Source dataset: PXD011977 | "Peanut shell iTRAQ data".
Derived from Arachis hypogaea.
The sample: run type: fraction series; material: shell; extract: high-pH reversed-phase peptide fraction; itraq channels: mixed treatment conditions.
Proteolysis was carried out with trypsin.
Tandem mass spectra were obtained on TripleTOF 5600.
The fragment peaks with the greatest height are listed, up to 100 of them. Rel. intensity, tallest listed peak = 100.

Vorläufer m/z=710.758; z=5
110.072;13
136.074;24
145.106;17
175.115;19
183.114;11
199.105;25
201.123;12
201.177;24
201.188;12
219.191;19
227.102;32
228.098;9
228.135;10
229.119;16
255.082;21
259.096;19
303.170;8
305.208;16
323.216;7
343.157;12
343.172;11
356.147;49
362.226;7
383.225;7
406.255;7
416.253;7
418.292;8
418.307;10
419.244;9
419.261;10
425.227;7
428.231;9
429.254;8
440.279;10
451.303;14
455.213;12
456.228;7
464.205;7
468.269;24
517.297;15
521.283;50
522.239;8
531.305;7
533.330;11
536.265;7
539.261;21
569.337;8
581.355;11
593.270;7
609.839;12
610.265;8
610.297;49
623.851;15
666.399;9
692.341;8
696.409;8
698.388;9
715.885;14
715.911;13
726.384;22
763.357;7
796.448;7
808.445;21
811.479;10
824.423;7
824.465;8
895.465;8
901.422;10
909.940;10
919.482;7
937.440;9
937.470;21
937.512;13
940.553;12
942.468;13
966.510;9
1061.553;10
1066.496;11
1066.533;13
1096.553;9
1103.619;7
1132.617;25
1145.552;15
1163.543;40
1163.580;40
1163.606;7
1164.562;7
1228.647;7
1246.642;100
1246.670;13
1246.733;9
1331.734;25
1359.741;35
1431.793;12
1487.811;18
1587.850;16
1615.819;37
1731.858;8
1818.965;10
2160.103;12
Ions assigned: 136.074: imm Y, 356.147: internal PEE, 406.255: b1, 455.213: internal PEEV, 521.283: b2, 522.239: y4-17, 531.305: b7^2+, 539.261: y4, 593.270: y5-17, 610.297: y5, 692.341: y6-17, 715.911: b11^2+, 808.445: y7, 937.470: y8, 966.510: b16^2+, 1066.533: y9, 1132.617: b8, 1145.552: y10-18, 1163.580: y10, 1228.647: b9-18, 1246.670: b9, 1359.741: b10, 1487.811: b12, 1731.858: b14, 2160.103: b18
Peptide matches:
1. (+304.21)-TDSRPSIANLAGEN(+0.98)SIIDNLPEEVVANSYR | fair
2. (+304.21)-TDSRPSIANLAGENSIIDNLPEEVVANSYR isolated at M+1 | speculative
3. (+304.21)-TDSRPSIANLAGENSIIDN(+0.98)LPEEVVANSYR | speculative